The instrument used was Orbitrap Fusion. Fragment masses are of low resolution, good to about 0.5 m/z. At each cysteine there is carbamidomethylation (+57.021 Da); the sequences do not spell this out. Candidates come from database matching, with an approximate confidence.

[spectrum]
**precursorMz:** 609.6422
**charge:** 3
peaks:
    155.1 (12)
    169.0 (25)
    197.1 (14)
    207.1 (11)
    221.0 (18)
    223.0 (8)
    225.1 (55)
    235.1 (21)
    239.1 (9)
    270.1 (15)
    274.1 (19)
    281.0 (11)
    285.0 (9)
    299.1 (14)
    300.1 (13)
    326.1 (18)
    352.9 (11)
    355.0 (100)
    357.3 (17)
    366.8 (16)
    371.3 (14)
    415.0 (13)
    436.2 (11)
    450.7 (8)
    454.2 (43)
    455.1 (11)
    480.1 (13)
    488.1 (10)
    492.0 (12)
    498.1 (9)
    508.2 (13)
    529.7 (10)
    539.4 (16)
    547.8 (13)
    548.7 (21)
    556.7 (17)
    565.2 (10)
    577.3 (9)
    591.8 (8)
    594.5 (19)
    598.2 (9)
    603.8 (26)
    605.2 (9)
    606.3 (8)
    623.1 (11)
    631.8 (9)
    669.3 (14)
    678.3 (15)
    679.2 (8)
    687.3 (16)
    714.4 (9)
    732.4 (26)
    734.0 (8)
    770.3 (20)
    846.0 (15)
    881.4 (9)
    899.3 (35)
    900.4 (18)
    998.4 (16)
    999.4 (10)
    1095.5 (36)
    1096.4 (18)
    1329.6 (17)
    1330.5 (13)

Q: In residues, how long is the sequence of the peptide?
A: 16 residues long.

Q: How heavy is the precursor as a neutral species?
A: Evaluating 3 × (m/z − 1.00728) gives 1825.905 Da.

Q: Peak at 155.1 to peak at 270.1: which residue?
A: The two peaks differ by 115.0; this matches aspartate (D), residue mass 115.0.

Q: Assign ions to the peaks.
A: 155.1 -> y1, 197.1 -> a2, 207.1 -> b2-H2O, 225.1 -> b2, 270.1 -> y2, 357.3 -> y3, 366.8 -> b6²⁺, 436.2 -> y4-H2O, 450.7 -> y8²⁺, 454.2 -> y4, 455.1 -> y4+i, 498.1 -> b4, 548.7 -> y10²⁺, 565.2 -> y5-NH3, 577.3 -> b5-H2O, 603.8 -> p-H2O³⁺, 669.3 -> y6, 678.3 -> b12-H2O²⁺, 687.3 -> b12²⁺, 714.4 -> b6-H2O, 732.4 -> b6, 770.3 -> y7, 899.3 -> y8, 900.4 -> y8+i, 998.4 -> y9, 999.4 -> y9+i, 1095.5 -> y10, 1096.4 -> y10+i, 1329.6 -> y12, 1330.5 -> y12+i

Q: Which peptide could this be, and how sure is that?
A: HSHK[Label:13C(6)15N(2)]PHPVETSQPSDK[Label:13C(6)15N(2)]
How sure: 99%

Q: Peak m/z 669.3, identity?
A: m/z 669.3: y6, the last 6 residues (SQPSDK), charge 1+.

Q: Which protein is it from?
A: Centromere protein C (CENPC, Q03188), residues 363 to 378.

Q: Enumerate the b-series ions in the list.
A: b2, b4, b6 and b12.